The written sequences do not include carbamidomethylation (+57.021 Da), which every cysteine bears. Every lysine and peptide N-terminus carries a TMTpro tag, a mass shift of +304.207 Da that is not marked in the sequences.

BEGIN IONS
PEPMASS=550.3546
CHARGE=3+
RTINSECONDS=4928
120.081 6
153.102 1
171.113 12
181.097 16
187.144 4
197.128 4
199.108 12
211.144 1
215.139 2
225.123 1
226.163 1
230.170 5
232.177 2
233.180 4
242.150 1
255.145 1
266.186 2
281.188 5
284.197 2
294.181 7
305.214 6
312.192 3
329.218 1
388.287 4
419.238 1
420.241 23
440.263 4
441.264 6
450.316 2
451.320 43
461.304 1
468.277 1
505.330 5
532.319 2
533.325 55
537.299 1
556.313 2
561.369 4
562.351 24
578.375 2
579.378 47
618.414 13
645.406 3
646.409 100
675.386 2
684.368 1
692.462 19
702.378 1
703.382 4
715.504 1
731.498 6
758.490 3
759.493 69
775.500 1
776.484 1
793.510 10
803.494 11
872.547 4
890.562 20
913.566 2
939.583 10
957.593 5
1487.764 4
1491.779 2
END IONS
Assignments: 451.320 = y1; 226.163 = y1++; 579.378 = y2; 692.462 = y3; 793.510 = y4; 890.562 = y5; 420.241 = b1; 533.325 = b2; 646.409 = b3; 759.493 = b4; 957.593 = b6; 561.369 = y2-H2O; 562.351 = y2-NH3; 775.500 = y4-H2O; 776.484 = y4-NH3; 872.547 = y5-H2O; 939.583 = b6-H2O; 505.330 = a2; 618.414 = a3; 731.498 = a4; 171.113 = int(PT-CO); 181.097 = int(PT-H2O); 187.144 = int(TI-CO); 197.128 = int(TI-H2O); 199.108 = int(PT); 211.144 = int(LP); 215.139 = int(TI); 242.150 = int(IQ); 294.181 = int(LPT-H2O); 312.192 = int(LPT); 305.214 = whole tag
Plausible peptides:
- DLILPTIQK (prob. 99%)
Formula: C64[13C]14H135N13[15N]4O20 | Calculated monoisotopic mass: 1648.0420 Da | Precursor mass error: -0.0 ppm | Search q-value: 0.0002 | Species: Rattus norvegicus | Neutral mass: 1648.042 Da | Residues the ladder does not order: none

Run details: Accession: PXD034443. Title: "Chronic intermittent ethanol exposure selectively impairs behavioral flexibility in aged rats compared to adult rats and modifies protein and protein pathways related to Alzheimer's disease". The sample was taken from Rattus norvegicus. Experimental condition: material: hippocampus; time: aged (70 weeks old at start); tmt mix: ethanol gavage and water gavage rats; fraction: 14. Cleaved with trypsin. The instrument used was Q Exactive HF.